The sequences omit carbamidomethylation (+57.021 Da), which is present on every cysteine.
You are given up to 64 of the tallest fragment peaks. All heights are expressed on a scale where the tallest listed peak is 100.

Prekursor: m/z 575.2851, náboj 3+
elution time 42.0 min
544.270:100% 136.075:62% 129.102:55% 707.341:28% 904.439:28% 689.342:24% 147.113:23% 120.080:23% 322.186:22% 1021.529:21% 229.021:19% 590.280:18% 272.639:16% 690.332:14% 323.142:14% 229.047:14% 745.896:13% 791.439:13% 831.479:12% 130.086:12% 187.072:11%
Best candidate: KTSASDVTNIYPGDAGK
Confidence in the match: 0.90
Modifications: none
Share of listed intensity explained: 70%
Bond coverage: 6 of 16
From protein: Rab3 GTPase-activating protein catalytic subunit (RAB3GAP1, Q15042)
Residues: 535-551
Taxon: Homo sapiens
Order not shown by the fragments: K1-D6, T8-N9, P12-G16
Peak annotations: 147.113 (y1 +K), 544.270 (y6), 272.639 (y6++), 707.341 (y7 +Y), 590.280 (b6), 689.342 (b7 +V), 904.439 (b9 +TN), 129.102 (y1-H2O), 130.086 (y1-NH3), 187.072 (internal-DA), 136.075 (imm(Y))

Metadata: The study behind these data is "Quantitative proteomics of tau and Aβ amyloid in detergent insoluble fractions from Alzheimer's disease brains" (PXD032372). Taxon: Homo sapiens. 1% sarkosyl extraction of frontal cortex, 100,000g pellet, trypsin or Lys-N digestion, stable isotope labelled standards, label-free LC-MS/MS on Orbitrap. The sample was digested using trypsin. Acquisition: HCD on Orbitrap Eclipse.